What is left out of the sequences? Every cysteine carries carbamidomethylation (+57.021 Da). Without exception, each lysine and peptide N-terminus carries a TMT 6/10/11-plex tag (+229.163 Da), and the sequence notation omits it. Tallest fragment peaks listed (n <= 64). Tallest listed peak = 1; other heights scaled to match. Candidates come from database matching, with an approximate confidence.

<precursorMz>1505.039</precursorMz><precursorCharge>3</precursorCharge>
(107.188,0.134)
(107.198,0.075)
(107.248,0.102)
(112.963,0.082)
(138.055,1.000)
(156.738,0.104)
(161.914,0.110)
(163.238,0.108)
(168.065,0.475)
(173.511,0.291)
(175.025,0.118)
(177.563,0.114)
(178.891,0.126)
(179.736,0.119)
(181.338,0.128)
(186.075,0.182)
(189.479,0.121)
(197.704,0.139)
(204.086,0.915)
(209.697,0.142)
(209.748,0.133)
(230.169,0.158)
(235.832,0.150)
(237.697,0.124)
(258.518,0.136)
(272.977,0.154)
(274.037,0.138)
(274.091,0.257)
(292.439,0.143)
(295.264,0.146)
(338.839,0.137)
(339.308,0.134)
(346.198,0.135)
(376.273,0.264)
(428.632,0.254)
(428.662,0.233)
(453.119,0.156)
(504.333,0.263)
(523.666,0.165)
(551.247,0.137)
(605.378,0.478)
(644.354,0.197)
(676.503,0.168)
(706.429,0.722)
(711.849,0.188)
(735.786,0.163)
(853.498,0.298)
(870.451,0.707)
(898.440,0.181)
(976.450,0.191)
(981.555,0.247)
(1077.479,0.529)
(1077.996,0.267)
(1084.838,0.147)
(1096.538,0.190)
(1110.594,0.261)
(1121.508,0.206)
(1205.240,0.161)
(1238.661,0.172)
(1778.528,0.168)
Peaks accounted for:
y1: 376.27
y2: 504.33
y3: 605.38
y4: 706.43
y5: 853.50
y6: 981.56
y7: 1110.59
y8: 1238.66
b3: 644.35
b5: 870.45
b7: 1096.54
b15++: 976.45
b17++: 1077.48
cleaved tag: 230.17
Potential peptides:
- EREPEPEPVEANSEESDSVFSENTEDLQEQFTTQK	0.90
Modifications: only the fixed ones
Elemental formula: C185[13C]8H296N46[15N]2O76
Cleavages seen: 13 of 34
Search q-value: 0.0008
Protein match: Transport and Golgi organization protein 1 homolog (MIA3, Q5JRA6)
Taxon: Homo sapiens
Order not shown by the fragments: E1-E3, P4-E5, P6-E7, P8-E15, S16-D17, S18-L27

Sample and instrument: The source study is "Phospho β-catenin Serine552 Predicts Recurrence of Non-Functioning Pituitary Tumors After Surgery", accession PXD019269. Organism of origin: Homo sapiens. Conditions of this sample: material: pituitary tumour tissue; clinical group: non-functioning pituitary tumour; extract: TiO2 phosphopeptide enrichment; tmt channels: non-invasive/non-recurrent (126), invasive (127, 129), recurrent (130); fraction: bRPLC fraction 2. The enzyme used for digestion was trypsin. MS2 spectra: HCD, acquired on LTQ Orbitrap.